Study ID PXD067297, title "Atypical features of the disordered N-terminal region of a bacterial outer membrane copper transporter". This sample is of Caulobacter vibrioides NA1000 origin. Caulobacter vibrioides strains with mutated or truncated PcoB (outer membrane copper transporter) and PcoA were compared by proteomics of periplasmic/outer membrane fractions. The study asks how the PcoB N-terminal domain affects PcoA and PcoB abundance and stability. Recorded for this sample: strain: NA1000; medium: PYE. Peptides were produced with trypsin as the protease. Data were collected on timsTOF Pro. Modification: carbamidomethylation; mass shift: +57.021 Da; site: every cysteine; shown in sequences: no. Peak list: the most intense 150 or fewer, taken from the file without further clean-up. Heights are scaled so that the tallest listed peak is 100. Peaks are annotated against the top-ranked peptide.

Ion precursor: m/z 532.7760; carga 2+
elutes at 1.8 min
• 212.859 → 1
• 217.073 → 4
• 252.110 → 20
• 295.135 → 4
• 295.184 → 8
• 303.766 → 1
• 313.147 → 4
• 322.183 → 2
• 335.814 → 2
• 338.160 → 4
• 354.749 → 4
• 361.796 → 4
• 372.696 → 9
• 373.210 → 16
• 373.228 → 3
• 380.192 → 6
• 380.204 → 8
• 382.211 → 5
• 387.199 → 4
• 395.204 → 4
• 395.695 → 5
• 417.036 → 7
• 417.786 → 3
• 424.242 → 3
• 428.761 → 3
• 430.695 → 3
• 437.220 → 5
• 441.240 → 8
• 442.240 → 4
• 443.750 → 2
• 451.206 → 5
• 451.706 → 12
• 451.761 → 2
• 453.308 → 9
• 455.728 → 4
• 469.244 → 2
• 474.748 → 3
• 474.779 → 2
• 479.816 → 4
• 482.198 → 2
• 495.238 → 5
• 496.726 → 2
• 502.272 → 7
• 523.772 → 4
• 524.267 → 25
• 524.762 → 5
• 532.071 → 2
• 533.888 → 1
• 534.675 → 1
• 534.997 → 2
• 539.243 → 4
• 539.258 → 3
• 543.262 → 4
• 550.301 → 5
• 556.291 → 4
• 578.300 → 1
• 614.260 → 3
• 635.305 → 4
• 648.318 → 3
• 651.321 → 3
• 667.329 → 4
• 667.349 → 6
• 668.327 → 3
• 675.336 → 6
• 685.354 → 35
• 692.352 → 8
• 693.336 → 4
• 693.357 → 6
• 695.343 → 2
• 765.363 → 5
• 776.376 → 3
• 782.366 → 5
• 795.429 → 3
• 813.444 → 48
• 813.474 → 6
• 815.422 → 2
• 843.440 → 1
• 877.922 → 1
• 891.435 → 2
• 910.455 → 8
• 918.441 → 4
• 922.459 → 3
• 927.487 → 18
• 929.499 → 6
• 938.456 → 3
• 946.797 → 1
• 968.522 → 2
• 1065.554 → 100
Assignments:
m/z 813.444: y7
m/z 685.354: y6
m/z 524.267: precursor-17^2
m/z 252.110: b2
m/z 927.487: y8
m/z 373.210: y3
m/z 692.352: b6
m/z 380.204: b3
m/z 910.455: y8-17
m/z 667.349: y6-18
m/z 693.357: b6 iso1
m/z 451.206: b8-17^2
m/z 338.160: b6-17^2
m/z 539.243: PTNPE internal
m/z 523.772: precursor-18^2
m/z 918.441: b8
m/z 455.728: y8-17^2
m/z 395.204: b7^2
m/z 795.429: y7-18
m/z 469.244: y4-18
m/z 578.300: b5
Best hit: HNKPTNPEK (0.99)
Modifications: none; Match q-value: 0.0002; Precursor neutral mass: 1063.537 Da; Order not fixed by the main ion series: P4-T5